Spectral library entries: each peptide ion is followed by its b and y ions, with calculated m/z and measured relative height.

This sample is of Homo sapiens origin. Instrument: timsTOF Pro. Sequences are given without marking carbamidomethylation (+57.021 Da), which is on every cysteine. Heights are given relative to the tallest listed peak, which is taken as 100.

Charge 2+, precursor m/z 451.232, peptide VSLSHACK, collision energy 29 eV
- 307.14   38 <y2>
- 378.18   31 <y3>
- 515.24   49 <y4>
- 595.32   15 <b6>
- 602.27   75 <y5>
- 715.36   23 <y6>
- 802.39   100 <y7>

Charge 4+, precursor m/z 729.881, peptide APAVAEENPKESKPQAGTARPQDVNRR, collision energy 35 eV
- 240.13   95 <b3>
- 339.20   74 <b4>
- 410.24   57 <b5>
- 539.28   72 <b6>
- 544.33   16 <y4>
- 606.83   79 <y10²⁺>
- 635.34   41 <y11²⁺>
- 668.33   79 <b7>
- 676.35   100 <b13²⁺>
- 734.89   64 <y13²⁺>
- 1236.63   85 <b24²⁺>

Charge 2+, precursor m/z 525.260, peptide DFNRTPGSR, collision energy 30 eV
- 262.15   100 <y2>
- 377.15   55 <b3>
- 517.27   23 <y5>
- 533.25   68 <b4>
- 634.29   25 <b5>
- 673.37   45 <y6>
- 731.35   47 <b6>
- 875.40   29 <b8>

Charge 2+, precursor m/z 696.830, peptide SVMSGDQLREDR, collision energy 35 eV
- 290.15   54 <y2>
- 318.15   100 <b3>
- 419.19   29 <y3>
- 575.29   26 <y4>
- 688.37   55 <y5>
- 816.43   50 <y6>
- 931.46   37 <y7>
- 974.47   10 <b9>
- 988.48   26 <y8>
- 1075.51   23 <y9>

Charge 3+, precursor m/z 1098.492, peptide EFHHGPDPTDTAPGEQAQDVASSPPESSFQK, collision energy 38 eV
- 509.27   86 <y4>
- 596.30   19 <y5>
- 820.34   45 <b7>
- 919.45   40 <y8>
- 958.41   62 <b18²⁺>
- 994.96   40 <y19²⁺>
- 1006.48   67 <y9>
- 1018.44   48 <b9>
- 1065.46   67 <b20²⁺>
- 1093.52   88 <y10>
- 1100.98   97 <b21²⁺>
- 1144.50   19 <b22²⁺>
- 1164.55   17 <y11>
- 1188.01   100 <b23²⁺>
- 1189.04   59 <y23²⁺>
- 1305.55   90 <b12>
- 1378.65   17 <y13>

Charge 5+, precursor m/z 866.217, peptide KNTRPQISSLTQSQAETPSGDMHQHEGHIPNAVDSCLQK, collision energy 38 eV
- 425.21   60 <y7²⁺>
- 500.29   29 <b4>
- 563.32   60 <b10²⁺>
- 566.28   69 <y10²⁺>
- 613.85   74 <b11²⁺>
- 622.82   31 <y11²⁺>
- 635.32   76 <y5>
- 677.88   51 <b12²⁺>
- 691.35   54 <y12²⁺>
- 721.39   27 <b13²⁺>
- 725.41   34 <b6>
- 750.35   100 <y6>
- 785.42   66 <b14²⁺>
- 820.94   48 <b15²⁺>
- 849.41   29 <y7>
- 852.91   59 <y15²⁺>
- 885.46   59 <b16²⁺>
- 920.45   43 <y8>
- 925.52   12 <b8>
- 1034.49   35 <y9>
- 1125.64   25 <b10>
- 1131.55   12 <y10>
- 1137.01   83 <y20²⁺>
- 1229.06   27 <y22²⁺>
- 1244.63   46 <y11>
- 1279.58   12 <y23²⁺>
- 1354.74   18 <b12>
- 1379.62   44 <y25²⁺>